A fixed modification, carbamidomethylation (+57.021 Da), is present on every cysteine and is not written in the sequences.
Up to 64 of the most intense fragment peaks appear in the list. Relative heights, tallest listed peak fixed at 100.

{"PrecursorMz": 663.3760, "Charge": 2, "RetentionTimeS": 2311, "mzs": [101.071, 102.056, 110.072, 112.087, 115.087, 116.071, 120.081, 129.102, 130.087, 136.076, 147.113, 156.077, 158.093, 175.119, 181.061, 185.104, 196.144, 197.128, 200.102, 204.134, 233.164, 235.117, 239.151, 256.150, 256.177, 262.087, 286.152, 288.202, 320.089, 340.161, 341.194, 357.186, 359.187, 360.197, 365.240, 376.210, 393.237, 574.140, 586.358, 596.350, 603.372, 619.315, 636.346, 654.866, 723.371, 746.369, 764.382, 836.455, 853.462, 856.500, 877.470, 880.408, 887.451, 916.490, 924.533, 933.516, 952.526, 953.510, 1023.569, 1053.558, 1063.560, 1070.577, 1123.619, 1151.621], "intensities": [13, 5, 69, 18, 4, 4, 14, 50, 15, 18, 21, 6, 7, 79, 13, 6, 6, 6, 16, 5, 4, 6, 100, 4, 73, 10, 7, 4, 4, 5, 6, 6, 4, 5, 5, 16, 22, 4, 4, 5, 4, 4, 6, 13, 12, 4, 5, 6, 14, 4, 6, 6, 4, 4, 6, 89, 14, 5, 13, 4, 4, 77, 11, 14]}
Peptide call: VRHPLSYVAQR - very high
Modified residues: none; Chemical formula: C59H96N20O15; Protein: V-type immunoglobulin domain-containing suppressor of T-cell activation (VSIR, Q9H7M9); Location: 259-269; Organism: Homo sapiens; Neutral mass: 1324.737 Da
Assigned peaks: {"101.071": "immonium Q", "110.072": "immonium H", "112.087": "immonium R-NH3", "136.076": "immonium Y", "158.093": "y_1-NH3", "175.119": "y_1", "200.102": "internal-AQ", "235.117": "internal-HP", "239.151": "b_2-NH3", "256.177": "b_2", "286.152": "y_2-NH3", "357.186": "y_3-NH3", "365.240": "a_3", "376.210": "b_3-NH3", "393.237": "b_3", "603.372": "b_5", "619.315": "y_5-NH3", "636.346": "y_5", "654.866": "prec-NH3 2+", "723.371": "y_6", "836.455": "y_7", "853.462": "b_7", "916.490": "y_8-NH3", "933.516": "y_8", "952.526": "b_8", "1023.569": "b_9", "1053.558": "y_9-NH3", "1070.577": "y_9", "1151.621": "b_10"}

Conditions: Species sampled: Homo sapiens. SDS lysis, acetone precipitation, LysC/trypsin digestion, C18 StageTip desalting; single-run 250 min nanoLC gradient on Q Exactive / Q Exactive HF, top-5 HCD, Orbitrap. The sample: material: cell line; strain: OVCAR5. The proteins were cleaved with trypsin. Peptide fragmentation: HCD.